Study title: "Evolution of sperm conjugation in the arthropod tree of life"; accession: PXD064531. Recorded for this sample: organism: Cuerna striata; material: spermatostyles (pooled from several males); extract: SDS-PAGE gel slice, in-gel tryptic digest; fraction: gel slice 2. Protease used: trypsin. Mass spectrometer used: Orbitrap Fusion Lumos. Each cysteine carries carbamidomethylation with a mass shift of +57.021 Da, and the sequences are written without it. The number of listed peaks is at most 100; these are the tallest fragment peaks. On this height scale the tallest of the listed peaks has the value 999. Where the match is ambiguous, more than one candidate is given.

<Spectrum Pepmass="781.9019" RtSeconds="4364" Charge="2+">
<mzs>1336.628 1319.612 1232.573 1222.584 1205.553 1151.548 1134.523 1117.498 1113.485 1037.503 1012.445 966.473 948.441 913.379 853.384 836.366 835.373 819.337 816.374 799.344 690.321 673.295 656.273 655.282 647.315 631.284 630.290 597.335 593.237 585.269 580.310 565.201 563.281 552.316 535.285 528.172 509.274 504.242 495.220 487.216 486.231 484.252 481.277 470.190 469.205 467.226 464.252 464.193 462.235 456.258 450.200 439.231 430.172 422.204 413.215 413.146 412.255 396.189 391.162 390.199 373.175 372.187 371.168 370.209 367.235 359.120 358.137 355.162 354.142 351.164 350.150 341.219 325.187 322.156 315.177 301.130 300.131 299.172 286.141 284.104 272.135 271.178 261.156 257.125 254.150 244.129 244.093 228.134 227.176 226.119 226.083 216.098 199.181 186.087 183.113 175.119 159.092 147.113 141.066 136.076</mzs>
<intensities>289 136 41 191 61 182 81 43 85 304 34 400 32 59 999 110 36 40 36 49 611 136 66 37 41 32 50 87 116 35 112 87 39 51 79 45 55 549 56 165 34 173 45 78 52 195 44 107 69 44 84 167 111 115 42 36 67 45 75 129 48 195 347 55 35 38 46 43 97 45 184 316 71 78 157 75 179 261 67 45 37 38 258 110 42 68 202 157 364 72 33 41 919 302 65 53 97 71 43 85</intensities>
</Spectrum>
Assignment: IINANAIYWNENK 99%
Modified residues: none | Elemental formula: C71H107N19O21 | Monoisotopic mass: 1561.7889 Da | Mass error: +0.2 ppm | Matched intensity: 75% | Bonds covered: 11 of 12 | Order not shown by the fragments: none
Identified fragments:
  853.384 y6
  199.181 a2
  690.321 y5
  504.242 y4
  966.473 y7
  227.176 b2
  371.168 internal NANA
  341.219 b3
  1037.503 y8
  186.087 internal NA
  1336.628 y11
  299.172 internal INA
  261.156 y2
  244.093 internal NE
  372.187 y3-H2O
  1222.584 y10
  350.150 internal YW
  1151.548 y9
  300.131 internal NAN
  487.216 y4-NH3
  228.134 internal IN
  673.295 y5-NH3
  1319.612 y11-NH3
  390.199 y3
  593.237 internal YWNE
  580.310 b6-NH3
  430.172 internal WNE
  257.125 internal ANA
  464.193 internal YWN
  159.092 imm. W
  597.335 b6
  136.076 imm. Y
  1134.523 y9-NH3
  322.156 internal YW-CO
  301.130 internal WN
  147.113 y1
  462.235 internal NAIY
  244.129 y2-NH3
  412.255 b4
  1205.553 y10-NH3
  370.209 internal ANAI
  509.274 b5-NH3
  373.175 y3-NH3
  358.137 internal NEN
  413.215 internal INAN
  216.098 internal NE-CO
  835.373 y6-H2O
  486.231 y4-H2O
  226.083 internal NE-H2O